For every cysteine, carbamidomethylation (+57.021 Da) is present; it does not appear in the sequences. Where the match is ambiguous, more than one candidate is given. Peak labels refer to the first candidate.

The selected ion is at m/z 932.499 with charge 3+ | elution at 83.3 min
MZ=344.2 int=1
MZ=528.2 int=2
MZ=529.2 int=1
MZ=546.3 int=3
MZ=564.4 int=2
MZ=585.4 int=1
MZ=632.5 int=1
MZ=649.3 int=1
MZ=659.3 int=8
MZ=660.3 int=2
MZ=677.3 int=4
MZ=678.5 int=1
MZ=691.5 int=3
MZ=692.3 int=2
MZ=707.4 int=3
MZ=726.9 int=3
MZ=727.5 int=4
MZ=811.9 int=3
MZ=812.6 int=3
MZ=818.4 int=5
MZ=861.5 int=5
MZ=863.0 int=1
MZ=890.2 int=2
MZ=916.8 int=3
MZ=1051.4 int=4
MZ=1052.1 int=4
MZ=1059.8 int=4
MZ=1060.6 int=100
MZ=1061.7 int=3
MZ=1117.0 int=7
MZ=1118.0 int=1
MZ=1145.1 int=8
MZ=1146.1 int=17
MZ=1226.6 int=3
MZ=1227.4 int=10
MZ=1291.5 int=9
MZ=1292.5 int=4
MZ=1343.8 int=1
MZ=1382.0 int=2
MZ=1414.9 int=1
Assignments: 585.4 y5 | 691.5 y12^2+ | 726.9 y13^2+ | 811.9 y15^2+ | 861.5 y16^2+ | 890.2 y17^2+ | 1145.1 y22^2+ | 1226.6 y23^2+ | 818.4 y23^3+ | 1291.5 y24^2+ | 344.2 b3 | 677.3 b6 | 1343.8 b13 | 546.3 b5-H2O | 659.3 b6-H2O | 660.3 b6-H2O M+1 | 678.5 b6 M+1
Suggested sequence: TIEYGLPENGVGIAPTQDNIKPEVLK
Confidence in the match: 90%
Modified residues: none; Molecular formula: C125H203N31O41; Share of listed intensity explained: 26%; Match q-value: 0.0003; From protein: Basic membrane protein A (HNR31_003371, A0A7V9Z9M9); Protein positions: 305-330; Organism: Thermaerobacillus caldiproteolyticus; Measured neutral mass: 2794.475 Da

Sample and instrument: organism=Thermaerobacillus caldiproteolyticus. Secreted proteases of a thermophilic deep-sea hydrothermal vent bacterium were surveyed to understand its role in organic nitrogen degradation. The strain was grown in casein medium and the culture supernatant proteome was analysed in a single run. Culture supernatant after 12 h at 55°C in casein medium; proteins precipitated with TCA/acetone, denatured in guanidine-HCl, reduced, alkylated, trypsin digested, ZipTip C18 desalted; LC-MS/MS on LTQ Orbitrap Elite. The sample: strain: 1A02591; material: culture supernatant (secretome); medium: casein medium (0.3% casein, 0.2% yeast extract, artificial seawater, pH 7.5); time: 12 h growth at 55°C; extract: TCA/acetone precipitated proteins, trypsin digest; genome: JAEILW000000000. Digestion: trypsin. MS2 spectra: CID, acquired on LTQ Orbitrap Elite. The fragment scans are low resolution (about ±0.5 m/z).